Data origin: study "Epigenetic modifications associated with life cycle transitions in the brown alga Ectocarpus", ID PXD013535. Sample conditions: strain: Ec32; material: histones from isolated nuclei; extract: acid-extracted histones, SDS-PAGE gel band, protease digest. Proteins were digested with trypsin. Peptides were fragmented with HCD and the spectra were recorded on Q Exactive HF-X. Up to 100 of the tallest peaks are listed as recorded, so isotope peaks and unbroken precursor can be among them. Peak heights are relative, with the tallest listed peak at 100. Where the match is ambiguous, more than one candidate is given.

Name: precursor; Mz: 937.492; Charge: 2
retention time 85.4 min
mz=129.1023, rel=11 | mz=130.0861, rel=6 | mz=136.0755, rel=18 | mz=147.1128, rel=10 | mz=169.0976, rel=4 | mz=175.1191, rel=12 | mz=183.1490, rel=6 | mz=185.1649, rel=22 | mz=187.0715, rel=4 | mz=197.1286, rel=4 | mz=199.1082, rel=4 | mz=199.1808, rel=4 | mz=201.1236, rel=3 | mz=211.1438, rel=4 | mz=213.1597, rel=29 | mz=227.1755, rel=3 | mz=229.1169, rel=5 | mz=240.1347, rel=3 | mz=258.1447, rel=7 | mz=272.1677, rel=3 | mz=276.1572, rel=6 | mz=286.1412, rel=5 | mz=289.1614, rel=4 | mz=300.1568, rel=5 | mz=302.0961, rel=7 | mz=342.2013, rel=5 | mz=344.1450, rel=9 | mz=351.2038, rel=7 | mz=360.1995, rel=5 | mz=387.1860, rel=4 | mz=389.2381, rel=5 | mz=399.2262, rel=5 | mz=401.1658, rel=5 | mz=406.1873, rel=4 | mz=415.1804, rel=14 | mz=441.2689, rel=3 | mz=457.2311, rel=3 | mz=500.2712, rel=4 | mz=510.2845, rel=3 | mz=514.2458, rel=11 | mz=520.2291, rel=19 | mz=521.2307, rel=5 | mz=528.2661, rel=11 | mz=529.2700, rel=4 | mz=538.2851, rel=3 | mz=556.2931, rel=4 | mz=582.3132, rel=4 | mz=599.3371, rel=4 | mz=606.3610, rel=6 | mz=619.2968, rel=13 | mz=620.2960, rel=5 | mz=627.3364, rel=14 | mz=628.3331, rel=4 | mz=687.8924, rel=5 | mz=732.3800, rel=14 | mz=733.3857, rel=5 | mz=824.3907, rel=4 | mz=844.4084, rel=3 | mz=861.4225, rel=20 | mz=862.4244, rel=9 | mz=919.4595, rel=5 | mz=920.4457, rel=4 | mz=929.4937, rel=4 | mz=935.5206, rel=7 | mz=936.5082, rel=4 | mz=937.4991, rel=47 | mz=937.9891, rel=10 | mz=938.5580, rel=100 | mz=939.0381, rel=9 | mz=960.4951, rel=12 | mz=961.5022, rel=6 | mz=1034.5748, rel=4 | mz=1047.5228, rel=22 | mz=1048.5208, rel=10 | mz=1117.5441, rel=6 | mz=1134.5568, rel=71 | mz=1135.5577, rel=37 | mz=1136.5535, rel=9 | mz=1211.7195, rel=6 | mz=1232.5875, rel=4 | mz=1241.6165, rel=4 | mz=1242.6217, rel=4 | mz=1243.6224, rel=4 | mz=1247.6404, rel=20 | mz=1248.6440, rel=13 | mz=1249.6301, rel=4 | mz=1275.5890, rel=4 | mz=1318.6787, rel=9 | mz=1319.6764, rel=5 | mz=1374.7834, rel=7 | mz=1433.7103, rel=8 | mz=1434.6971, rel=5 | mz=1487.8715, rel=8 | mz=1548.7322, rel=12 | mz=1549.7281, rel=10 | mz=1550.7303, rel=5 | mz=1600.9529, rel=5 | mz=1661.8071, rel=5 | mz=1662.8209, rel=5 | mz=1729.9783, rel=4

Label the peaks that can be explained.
{"175.1191": "y1", "406.1873": "y3", "520.2291": "y4", "619.2968": "y5", "732.3800": "y6", "861.4225": "y7", "960.4951": "y8", "1047.5228": "y9", "1134.5568": "y10", "1247.6404": "y11", "1318.6787": "y12", "1433.7103": "y13", "1548.7322": "y14", "1661.8071": "y15", "213.1597": "b2", "441.2689": "b4", "556.2931": "b5", "627.3364": "b6", "538.2851": "b5-H2O", "185.1649": "a2", "599.3371": "a6", "187.0715": "int DA", "199.1808": "int LL-CO", "201.1236": "int IS", "227.1755": "int LL", "229.1169": "int LD", "300.1568": "int DAI", "302.0961": "int DDA", "342.2013": "int LLD", "344.1450": "int LDD", "387.1860": "int DAIS", "415.1804": "int LDDA", "457.2311": "int LLDD", "521.2307": "y4 isotope", "620.2960": "y5 isotope", "733.3857": "y6 isotope", "862.4244": "y7 isotope", "961.5022": "y8 isotope", "1048.5208": "y9 isotope", "1135.5577": "y10 isotope", "1136.5535": "y10 2nd isotope", "1248.6440": "y11 isotope", "1319.6764": "y12 isotope", "1549.7281": "y14 isotope", "1550.7303": "y14 2nd isotope", "1662.8209": "y15 isotope"}

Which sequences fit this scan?
VLLDDAISSVELVNCQR (0.99)

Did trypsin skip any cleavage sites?
No site was missed.

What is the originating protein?
C-CAP/cofactor C-like domain-containing protein (Esi_0124_0040, D7FIY2), residues 343 to 359.

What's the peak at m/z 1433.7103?
m/z 1433.7103 = y13; the last 13 residues (DAISSVELVNCQR), charge 1+.

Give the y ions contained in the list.
y1, y3, y4, y5, y6, y7, y8, y9, y10, y11, y12, y13, y14 and y15.